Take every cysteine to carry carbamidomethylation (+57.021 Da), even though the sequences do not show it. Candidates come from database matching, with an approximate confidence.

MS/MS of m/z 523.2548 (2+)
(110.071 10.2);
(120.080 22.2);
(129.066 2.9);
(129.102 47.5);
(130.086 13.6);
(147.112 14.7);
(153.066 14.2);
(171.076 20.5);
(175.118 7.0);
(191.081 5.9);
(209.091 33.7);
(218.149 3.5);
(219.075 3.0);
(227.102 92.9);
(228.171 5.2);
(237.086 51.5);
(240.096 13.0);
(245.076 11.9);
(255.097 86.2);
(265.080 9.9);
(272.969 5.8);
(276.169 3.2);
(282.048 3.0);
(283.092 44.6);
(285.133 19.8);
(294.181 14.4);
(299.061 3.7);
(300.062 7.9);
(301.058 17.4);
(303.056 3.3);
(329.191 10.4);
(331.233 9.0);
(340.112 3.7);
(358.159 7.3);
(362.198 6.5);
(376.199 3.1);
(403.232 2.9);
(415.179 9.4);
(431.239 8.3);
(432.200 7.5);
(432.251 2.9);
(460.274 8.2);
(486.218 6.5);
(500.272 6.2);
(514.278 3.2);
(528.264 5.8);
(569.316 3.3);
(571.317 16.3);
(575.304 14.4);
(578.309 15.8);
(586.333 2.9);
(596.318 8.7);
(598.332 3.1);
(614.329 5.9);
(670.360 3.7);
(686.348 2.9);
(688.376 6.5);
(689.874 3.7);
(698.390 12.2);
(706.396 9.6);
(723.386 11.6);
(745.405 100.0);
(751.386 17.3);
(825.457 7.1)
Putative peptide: (+42.01)-EEGIDELAK, 0.99
Theoretical neutral mass: 1044.4975 Da
Backbone bonds with an ion: 6 of 8
Protein: Phosphoserine phosphatase (PSPH, P78330)
Position in protein: 28-36
Neutral mass: 1044.495 Da
Order taken from the database: E1-E2, G3-I4
Assigned peaks: 129.102 -> y1-18; 130.086 -> y1-17; 147.112 -> y1; 218.149 -> y2; 283.092 -> b2-18; 331.233 -> y3; 340.112 -> b3-18; 358.159 -> int. IDE; 415.179 -> int. EGID; 460.274 -> y4; 575.304 -> y5; 745.405 -> y7

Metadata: Taxon: Homo sapiens. Enzyme: trypsin. Fragmentation was done with HCD.